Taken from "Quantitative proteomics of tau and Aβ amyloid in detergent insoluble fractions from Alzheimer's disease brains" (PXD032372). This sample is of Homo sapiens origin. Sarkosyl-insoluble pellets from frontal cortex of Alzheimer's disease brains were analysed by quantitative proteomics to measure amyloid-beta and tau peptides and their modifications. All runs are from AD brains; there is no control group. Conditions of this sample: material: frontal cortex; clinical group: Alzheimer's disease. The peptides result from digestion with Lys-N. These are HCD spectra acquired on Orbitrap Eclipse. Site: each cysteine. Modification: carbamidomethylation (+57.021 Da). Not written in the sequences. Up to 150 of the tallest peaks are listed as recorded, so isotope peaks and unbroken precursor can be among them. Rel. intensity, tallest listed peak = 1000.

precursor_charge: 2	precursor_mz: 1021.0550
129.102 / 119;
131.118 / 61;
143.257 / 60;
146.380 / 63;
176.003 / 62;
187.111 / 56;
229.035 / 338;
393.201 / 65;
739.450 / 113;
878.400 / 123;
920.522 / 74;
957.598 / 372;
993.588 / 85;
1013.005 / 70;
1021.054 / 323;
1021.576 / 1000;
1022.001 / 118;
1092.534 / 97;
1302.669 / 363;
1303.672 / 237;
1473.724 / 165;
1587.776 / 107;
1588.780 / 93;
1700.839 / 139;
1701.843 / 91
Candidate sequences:
1) KLVINGNPITIFQERDPS (90%)
Modified residues: none | Theoretical neutral mass: 2040.1004 Da | Error: -2.4 ppm | Matched intensity: 42% | Bond coverage: 6 of 17 | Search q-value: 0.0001 | Taxon: Homo sapiens | Stretches of unproven order: K1-V3, G6-N7, P8-I9, T10-I11, F12-S18
Interpreted peaks:
- 739.45: b7
- 878.40: y7
- 1021.05: p++
- 1092.53: y9
- 1302.67: y11
- 1303.67: y11 isotope
- 1473.72: y13
- 1587.78: y14
- 1588.78: y14 isotope
- 1700.84: y15
- 1701.84: y15 isotope